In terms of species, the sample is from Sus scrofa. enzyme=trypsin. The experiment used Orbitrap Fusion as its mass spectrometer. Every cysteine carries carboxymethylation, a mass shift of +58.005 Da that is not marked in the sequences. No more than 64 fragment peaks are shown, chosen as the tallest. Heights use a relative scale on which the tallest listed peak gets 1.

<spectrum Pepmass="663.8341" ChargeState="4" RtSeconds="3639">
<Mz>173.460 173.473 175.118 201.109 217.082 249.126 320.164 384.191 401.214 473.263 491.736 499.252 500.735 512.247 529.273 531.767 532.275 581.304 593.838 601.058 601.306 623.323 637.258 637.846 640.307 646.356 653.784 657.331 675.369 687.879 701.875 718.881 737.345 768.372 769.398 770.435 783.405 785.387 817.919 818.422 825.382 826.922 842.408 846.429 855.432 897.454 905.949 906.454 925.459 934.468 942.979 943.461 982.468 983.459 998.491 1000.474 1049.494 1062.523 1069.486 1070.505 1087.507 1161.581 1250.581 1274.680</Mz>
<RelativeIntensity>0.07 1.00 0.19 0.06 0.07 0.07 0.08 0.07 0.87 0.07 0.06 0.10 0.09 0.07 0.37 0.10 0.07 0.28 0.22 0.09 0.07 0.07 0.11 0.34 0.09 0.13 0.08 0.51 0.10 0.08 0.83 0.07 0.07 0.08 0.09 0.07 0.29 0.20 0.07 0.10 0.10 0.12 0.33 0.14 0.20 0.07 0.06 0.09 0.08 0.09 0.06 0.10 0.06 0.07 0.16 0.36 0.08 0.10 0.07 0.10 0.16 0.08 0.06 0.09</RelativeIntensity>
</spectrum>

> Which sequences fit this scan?
TDPAHDVRVAVLQYSGTGQQQPER (99%)

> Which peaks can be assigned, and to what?
y1 = 175.118 | y3 2+ = 201.109 | b2 = 217.082 | y5-H2O 2+ = 320.164 | y3-NH3 = 384.191 | y3 = 401.214 | y9-H2O 2+ = 491.736 | y9 2+ = 500.735 | y4-NH3 = 512.247 | y4 = 529.273 | b10 2+ = 531.767 | b11 2+ = 581.304 | b18 3+ = 623.323 | b6 = 637.258 | b12 2+ = 637.846 | y5-NH3 = 640.307 | y5 = 657.331 | b13 2+ = 701.875 | y13-H2O 2+ = 737.345 | y6-NH3 = 768.372 | b14 2+ = 783.405 | y6 = 785.387 | b15-H2O 2+ = 817.919 | b15-H2O 2+ M+1 = 818.422 | y7-NH3 = 825.382 | b15 2+ = 826.922 | y7 = 842.408 | b16-H2O 2+ = 846.429 | b16 2+ = 855.432 | b17-NH3 2+ = 897.454 | b17 2+ = 905.949 | b17 2+ M+1 = 906.454 | y8-H2O = 925.459 | b18 2+ = 934.468 | y8 = 943.461 | y9-H2O = 982.468 | y9-NH3 = 983.459 | b19 2+ = 998.491 | y9 = 1000.474 | b10 = 1062.523 | y10-H2O = 1069.486 | y10 = 1087.507 | b11 = 1161.581 | y11 = 1250.581 | b12 = 1274.680